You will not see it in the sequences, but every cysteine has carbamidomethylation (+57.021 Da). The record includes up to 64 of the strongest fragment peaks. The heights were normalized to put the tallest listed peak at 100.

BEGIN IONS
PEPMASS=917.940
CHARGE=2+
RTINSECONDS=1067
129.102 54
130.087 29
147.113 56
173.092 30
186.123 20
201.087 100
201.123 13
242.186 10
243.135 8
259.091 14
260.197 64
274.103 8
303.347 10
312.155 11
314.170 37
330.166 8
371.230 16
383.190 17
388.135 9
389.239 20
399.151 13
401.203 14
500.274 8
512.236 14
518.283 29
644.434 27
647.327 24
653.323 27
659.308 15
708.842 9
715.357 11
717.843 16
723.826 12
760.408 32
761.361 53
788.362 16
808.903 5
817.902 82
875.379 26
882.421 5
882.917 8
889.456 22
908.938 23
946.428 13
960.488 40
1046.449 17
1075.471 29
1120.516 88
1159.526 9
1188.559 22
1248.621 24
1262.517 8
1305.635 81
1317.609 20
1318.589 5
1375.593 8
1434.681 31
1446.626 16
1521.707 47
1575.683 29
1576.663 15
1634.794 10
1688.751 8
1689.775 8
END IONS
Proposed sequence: AELSEGKCAELEEELK (prob. 99%)
Modifications: only the fixed ones
Chemical formula: C76H127N19O31S
Intensity explained: 90%
Species: Homo sapiens
Stretches of unproven order: none
Ions assigned: 129.102: y1-H2O+; 130.087: y1-NH3+; 147.113: y1+; 173.092: a2+; 186.123: internal GK; 201.087: b2+; 201.123: internal LS; 242.186: y2-H2O+; 243.135: internal EL; 259.091: internal EE; 260.197: y2+; 274.103: internal SEG; 312.155: internal ELS-H2O; 314.170: b3+; 330.166: internal ELS; 371.230: y3-H2O+; 383.190: b4-H2O+; 388.135: internal EEE; 389.239: y3+; 401.203: b4+; 500.274: y4-H2O+; 512.236: b5-H2O+; 518.283: y4+; 647.327: y5+; 653.323: y11++; 659.308: b12++; 708.842: y12-H2O++; 715.357: b7+; 717.843: y12++; 723.826: b13++; 760.408: y6+; 761.361: y13++; 808.903: y14-H2O++; 817.902: y14++; 882.421: y15++; 882.917: y15++ iso1; 889.456: y7+; 908.938: parent-H2O++; 946.428: b9+; 960.488: y8+; 1075.471: b10+; 1120.516: y9+; 1188.559: b11+; 1248.621: y10+; 1305.635: y11+; 1317.609: b12+; 1434.681: y12+; 1446.626: b13+; 1521.707: y13+; 1575.683: b14+; 1634.794: y14+; 1688.751: b15+

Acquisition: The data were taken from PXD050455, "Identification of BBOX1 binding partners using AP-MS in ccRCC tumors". The specimen is from Homo sapiens. The sample was digested using trypsin. Recorded with HCD fragmentation (instrument: Q Exactive HF).